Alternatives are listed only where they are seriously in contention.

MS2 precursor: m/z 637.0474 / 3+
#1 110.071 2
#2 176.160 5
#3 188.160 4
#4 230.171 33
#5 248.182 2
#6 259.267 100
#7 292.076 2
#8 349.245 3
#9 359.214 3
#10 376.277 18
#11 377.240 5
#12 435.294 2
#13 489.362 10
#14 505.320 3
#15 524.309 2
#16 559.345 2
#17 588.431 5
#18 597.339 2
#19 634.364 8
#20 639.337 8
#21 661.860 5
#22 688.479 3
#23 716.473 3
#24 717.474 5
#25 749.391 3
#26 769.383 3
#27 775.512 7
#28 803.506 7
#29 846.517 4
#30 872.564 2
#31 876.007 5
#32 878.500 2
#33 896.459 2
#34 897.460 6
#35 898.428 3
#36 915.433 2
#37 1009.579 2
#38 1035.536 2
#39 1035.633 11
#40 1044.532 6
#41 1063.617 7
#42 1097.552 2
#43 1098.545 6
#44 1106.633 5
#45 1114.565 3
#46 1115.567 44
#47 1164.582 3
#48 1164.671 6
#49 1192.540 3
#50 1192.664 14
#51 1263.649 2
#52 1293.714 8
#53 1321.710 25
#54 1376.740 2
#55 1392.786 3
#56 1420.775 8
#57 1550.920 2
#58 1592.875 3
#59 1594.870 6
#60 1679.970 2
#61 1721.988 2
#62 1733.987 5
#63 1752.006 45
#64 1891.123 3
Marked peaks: cleaved tag at 230.171 | b1 at 359.214 | y1 at 376.277 | y2 at 489.362 | y3 at 588.431 | y8 2+ at 597.339 | a2 at 688.479 | b2 at 716.473 | y4 at 717.474 | a3 at 775.512 | b3 at 803.506 | y5 at 846.517 | y6 at 1009.579 | a5 at 1035.633 | b5 at 1063.617 | y7 at 1106.633 | a6 at 1164.671 | b6 at 1192.664 | a7 at 1293.714 | b7 at 1321.710 | a8 at 1392.786 | b8 at 1420.775 | y9 at 1550.920
Possible peptides: {"[+229.1629]-EK[+229.1629]SPYEEVLK[+229.1629]": "secure"}
Precursor mass error: +1.4 ppm
Matched intensity: 37%
Bond coverage: 9 of 9
Source protein: Homoserine dehydrogenase (hom, P19582)
Position in protein: 172-181
Protein's organism: Bacillus subtilis
Neutral mass: 1908.120 Da
Residues whose order the peaks leave open: none

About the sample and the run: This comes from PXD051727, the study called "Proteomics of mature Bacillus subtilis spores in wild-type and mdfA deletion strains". The sample was taken from Bacillus subtilis PY79. Sample conditions: strain: PY79; material: mature spores; extract: high pH reversed-phase peptide fraction; fraction: 3. Proteins were proteolysed with trypsin. Instrument = Orbitrap Fusion.